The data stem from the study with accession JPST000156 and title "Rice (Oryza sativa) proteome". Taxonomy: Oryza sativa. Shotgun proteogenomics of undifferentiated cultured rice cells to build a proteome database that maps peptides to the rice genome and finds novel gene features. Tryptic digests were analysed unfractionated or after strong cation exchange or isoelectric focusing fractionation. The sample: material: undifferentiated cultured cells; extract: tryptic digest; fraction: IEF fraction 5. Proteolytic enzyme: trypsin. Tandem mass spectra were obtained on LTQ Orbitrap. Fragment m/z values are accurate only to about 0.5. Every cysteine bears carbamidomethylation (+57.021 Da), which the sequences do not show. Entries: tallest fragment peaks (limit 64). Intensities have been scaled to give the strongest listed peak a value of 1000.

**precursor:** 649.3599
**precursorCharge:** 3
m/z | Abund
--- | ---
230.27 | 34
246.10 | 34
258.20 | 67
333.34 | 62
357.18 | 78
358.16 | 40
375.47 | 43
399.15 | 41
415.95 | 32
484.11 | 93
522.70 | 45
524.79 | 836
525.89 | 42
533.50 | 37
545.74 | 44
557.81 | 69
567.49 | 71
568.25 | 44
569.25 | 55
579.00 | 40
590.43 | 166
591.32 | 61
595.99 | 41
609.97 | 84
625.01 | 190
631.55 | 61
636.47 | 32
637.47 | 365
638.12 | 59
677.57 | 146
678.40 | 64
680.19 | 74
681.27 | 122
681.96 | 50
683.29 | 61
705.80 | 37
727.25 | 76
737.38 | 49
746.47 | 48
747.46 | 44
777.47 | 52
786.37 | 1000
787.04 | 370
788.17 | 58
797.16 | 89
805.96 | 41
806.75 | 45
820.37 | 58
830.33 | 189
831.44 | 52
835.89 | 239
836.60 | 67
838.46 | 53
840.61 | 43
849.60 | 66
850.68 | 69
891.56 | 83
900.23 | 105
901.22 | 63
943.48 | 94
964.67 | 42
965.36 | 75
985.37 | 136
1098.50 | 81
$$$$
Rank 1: QFVPLLGTFIFNGIDHK
Probability: 99%
Precursor error: +6.0 ppm
Share of listed intensity explained: 47%
Bond coverage: 8 of 16
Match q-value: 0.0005
Protein match: NEDD8-activating enzyme E1 regulatory subunit (OJ1754_E06.18, Q0DMA7)
Location: 509-525
Organism: Oryza sativa
Order not shown by the fragments: Q1-F2, P4-L6, G7-F9, G13-I14, D15-K17
Fragment ions: 399.15 y3 +DHK, 569.25 y5 +GI, 683.29 y6 +N, 830.33 y7 +F, 943.48 y8 +I, 625.01 y11²⁺ +GTF, 786.37 y14²⁺ +PLL, 524.79 y14³⁺, 835.89 y15²⁺ +V, 258.20 b2-H2O, 357.18 b3-H2O, 1098.50 b10-H2O, 891.56 b16-H2O²⁺, 681.27 y12²⁺ or b6-NH3, 831.44 y7 isotope